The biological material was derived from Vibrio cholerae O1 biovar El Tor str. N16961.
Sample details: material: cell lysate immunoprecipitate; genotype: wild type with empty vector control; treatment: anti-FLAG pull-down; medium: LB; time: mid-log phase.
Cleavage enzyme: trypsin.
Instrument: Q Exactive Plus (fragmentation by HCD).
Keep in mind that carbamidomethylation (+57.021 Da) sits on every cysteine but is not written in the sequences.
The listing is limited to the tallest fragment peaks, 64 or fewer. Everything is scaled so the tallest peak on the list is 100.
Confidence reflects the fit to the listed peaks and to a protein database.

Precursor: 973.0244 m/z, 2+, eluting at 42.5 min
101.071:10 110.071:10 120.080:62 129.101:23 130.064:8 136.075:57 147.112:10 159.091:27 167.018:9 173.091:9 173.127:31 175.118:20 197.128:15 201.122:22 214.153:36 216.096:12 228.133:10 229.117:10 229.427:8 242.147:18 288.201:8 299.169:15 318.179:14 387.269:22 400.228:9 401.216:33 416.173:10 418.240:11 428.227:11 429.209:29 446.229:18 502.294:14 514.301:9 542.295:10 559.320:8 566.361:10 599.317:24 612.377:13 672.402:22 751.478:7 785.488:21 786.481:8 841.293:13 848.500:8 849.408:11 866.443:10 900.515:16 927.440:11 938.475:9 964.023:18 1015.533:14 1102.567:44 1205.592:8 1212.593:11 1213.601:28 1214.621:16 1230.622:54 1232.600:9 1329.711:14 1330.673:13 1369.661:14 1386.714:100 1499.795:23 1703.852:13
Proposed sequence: QIGFIGVQSDDIAVDVLR
Certainty: high, 99%
Other candidates: none
Mods: none | Elemental formula: C86H141N23O28 | Calculated mass: 1944.0316 Da | Error: +1.3 ppm | Explained intensity: 57% | Protein: Sucrose operon repressor ScrR, putative (VC_A0654, Q9KLT7) | Organism: Vibrio cholerae | Observed mass: 1944.034 Da | Order taken from the database: Q1-I2, G6-V7, A13-V14
Fragment matches:
175.118,y1
288.201,y2
387.269,y3
502.294,y4
672.402,y6
785.488,y7
900.515,y8
1015.533,y9
1102.567,y10
1230.622,y11
1386.714,y13
1499.795,y14
242.147,b2
299.169,b3
559.320,b5
1213.601,y11-NH3
428.227,b4-H2O
429.209,b4-NH3
542.295,b5-NH3
599.317,b6-NH3
101.071,a1
214.153,a2
201.122,DI-CO internal
216.096,QS internal
228.133,VQ internal
229.117,DI internal
318.179,IGF internal
120.080,imm F